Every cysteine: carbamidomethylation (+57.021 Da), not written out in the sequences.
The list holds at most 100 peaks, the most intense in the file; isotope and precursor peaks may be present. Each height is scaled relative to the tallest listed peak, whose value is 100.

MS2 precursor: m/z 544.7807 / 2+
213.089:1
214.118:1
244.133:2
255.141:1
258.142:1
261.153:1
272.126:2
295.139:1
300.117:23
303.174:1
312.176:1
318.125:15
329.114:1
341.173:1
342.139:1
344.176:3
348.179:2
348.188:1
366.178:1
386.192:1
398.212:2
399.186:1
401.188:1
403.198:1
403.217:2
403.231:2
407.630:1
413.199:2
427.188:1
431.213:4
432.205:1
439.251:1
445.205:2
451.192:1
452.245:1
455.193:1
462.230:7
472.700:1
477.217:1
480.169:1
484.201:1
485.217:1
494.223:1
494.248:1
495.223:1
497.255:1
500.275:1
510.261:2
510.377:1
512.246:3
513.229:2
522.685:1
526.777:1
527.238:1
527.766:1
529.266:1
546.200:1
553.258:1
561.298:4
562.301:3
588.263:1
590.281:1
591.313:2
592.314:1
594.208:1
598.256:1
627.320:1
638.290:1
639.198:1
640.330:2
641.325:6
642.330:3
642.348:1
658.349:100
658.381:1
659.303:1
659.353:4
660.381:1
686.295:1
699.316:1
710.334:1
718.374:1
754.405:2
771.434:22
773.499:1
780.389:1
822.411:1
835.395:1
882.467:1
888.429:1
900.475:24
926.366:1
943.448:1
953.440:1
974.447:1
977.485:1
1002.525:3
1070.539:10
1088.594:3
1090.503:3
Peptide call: STELPVNSNK
Assignment confidence: very strong, 99%
Precursor error: -3.8 ppm | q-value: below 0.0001 | From protein: Glutamine synthetase (glnA, A0A0H3C9D7) | Position in protein: 155-164 | Protein's organism: Caulobacter vibrioides | Termini: one end was not made by the enzyme | Residues whose order the peaks leave open: S1-T2, N9-K10
Interpreted peaks:
int VN: 214.12
y_2: 261.15
b_3-H2O: 300.12
b_3: 318.13
y_3: 348.19
a_4: 403.22
b_4-H2O: 413.20
b_4: 431.21
int ELPV: 439.25
y_4-NH3: 445.21
y_4: 462.23
int PVNSN: 512.25
y_5: 561.30
y_5 M+1: 562.30
y_6-NH3: 641.33
y_6-NH3 M+1: 642.33
y_6: 658.35
y_6 M+1: 659.35
y_7-NH3: 754.41
y_7: 771.43
y_8-H2O: 882.47
y_8: 900.48

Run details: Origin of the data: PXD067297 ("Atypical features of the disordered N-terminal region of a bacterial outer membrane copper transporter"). Organism(s): Caulobacter vibrioides NA1000. Conditions of this sample: strain: NA1000; medium: PYE. Proteolysis was carried out with trypsin. Mass spectrometer: timsTOF Pro.